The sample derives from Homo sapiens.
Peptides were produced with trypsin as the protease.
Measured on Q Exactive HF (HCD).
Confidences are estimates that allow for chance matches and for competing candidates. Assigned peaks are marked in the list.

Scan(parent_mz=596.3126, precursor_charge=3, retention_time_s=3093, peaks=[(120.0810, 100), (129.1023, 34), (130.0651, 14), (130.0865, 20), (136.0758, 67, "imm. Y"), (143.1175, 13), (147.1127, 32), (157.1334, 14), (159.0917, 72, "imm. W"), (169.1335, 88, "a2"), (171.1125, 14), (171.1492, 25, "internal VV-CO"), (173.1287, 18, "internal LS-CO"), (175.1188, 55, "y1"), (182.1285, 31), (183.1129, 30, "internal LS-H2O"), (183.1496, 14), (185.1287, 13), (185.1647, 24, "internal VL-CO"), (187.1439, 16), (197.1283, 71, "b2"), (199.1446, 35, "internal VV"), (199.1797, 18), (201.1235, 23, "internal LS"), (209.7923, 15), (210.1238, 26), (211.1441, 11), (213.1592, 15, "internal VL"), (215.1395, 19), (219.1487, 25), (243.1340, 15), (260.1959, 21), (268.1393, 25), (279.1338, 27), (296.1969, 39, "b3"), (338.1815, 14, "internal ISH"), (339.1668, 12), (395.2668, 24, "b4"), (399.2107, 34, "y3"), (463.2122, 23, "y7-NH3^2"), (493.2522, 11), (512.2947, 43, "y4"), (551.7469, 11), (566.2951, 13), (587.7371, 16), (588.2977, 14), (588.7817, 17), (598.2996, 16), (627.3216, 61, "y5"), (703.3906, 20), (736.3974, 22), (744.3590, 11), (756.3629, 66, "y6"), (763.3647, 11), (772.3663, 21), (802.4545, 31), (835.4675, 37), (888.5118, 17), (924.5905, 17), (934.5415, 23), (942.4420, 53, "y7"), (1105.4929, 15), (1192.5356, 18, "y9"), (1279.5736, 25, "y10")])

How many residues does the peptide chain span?
Peptide length = 15 residues.

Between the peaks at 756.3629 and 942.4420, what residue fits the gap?
They sit 186.0791 apart, and that matches tryptophan (W) (residue mass 186.0793).

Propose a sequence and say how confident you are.
PVVVLSSYWEDISHR [99%]

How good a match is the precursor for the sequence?
Since the calculated m/z is 596.3089, the error works out to +6.1 ppm.

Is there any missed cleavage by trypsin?
None were missed.